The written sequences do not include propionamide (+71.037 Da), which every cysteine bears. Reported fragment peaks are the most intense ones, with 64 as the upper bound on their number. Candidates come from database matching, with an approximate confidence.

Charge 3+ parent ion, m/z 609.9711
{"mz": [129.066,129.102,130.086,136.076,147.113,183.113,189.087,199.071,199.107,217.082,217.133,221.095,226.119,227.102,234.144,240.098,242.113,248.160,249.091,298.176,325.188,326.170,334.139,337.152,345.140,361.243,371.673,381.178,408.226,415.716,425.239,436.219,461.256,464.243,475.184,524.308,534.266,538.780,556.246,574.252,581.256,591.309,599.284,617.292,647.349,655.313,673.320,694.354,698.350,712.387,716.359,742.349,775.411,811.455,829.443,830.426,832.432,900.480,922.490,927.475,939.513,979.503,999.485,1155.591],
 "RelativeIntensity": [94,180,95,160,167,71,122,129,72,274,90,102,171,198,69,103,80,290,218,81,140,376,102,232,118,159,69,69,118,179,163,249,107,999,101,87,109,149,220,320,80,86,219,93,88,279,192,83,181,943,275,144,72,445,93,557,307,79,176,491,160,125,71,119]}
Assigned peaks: 147.113 [y1 +K]; 248.160 [y2 +T]; 361.243 [y3 +L]; 524.308 [y4 +Y]; 712.387 [y6 +TS]; 811.455 [y7 +V]; 939.513 [y8 +Q]; 1155.591 [y10 +SE]; 249.091 [b2 +M[Oxidation]T]; 475.184 [b4 +PE]; 574.252 [b5 +V]; 673.320 [b6 +V]; 129.102 [y1-H2O]; 130.086 [y1-NH3]; 922.490 [y8-NH3]; 461.256 [y8-H2O^2+]; 832.432 [y15-NH3^2+]; 556.246 [b5-H2O]; 655.313 [b6-H2O]; 742.349 [b7-H2O]; 221.095 [a2]; 326.170 [internal PEV]; 345.140 [internal SEQ]; 425.239 [internal PEVV]; 136.076 [imm(Y)]
Interpretation: M[Oxidation]TPEVVSEQVTSYLTK (very high, 99%)
Chemical formula: C79H130N18O29S | Precursor mass error: -3.1 ppm | Explained intensity: 46% | Backbone bonds with an ion: 11 of 15 | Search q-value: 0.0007

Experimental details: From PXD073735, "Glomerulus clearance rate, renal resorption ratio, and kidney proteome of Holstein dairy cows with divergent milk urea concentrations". Organism(s): Bos taurus. Experimental condition: strain: German Holstein; material: kidney cortex and medulla; medium: total mixed ration, 15% crude protein. The digest was prepared with trypsin. The instrument used was Q Exactive HF.